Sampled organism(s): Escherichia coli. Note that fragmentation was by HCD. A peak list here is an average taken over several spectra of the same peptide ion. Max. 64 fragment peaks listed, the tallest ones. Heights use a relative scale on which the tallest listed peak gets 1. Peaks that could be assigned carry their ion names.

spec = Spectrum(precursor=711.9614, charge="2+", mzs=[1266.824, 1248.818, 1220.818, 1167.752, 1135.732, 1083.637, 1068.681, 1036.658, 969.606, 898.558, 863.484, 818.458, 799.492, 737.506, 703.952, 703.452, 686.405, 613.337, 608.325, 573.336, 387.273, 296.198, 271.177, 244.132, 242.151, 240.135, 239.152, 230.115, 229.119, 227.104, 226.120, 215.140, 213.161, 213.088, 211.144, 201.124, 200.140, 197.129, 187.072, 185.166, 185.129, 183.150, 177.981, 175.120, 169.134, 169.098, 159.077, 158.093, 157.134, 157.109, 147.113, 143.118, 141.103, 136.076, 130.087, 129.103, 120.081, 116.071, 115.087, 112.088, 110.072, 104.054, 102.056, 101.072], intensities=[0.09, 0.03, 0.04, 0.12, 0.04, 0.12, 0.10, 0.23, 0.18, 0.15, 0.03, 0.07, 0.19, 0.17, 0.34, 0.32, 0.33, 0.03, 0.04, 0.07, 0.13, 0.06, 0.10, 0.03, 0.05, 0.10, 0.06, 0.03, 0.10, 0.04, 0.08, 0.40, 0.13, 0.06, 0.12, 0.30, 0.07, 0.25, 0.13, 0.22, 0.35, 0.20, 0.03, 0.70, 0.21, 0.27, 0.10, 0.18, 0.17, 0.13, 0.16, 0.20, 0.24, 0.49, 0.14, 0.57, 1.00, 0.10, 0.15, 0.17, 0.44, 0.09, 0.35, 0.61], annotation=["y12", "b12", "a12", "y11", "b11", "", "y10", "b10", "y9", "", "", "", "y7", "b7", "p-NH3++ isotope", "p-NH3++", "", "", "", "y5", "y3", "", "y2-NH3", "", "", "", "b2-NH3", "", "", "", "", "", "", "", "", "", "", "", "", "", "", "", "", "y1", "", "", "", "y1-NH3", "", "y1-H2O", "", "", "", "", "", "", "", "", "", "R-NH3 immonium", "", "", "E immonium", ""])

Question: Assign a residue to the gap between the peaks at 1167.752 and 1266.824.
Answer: The two peaks differ by 99.072; this matches valine (V), residue mass 99.068.

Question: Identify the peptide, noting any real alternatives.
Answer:
- RVVVGLLLGEVIR (prob. 0.99)

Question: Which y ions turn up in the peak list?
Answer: y1, y3, y5, y7, y9, y10, y11 and y12.

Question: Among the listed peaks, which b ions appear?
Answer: b7, b10, b11 and b12.

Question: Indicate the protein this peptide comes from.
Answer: Trigger factor (tig, P0A850), residues 344 to 356.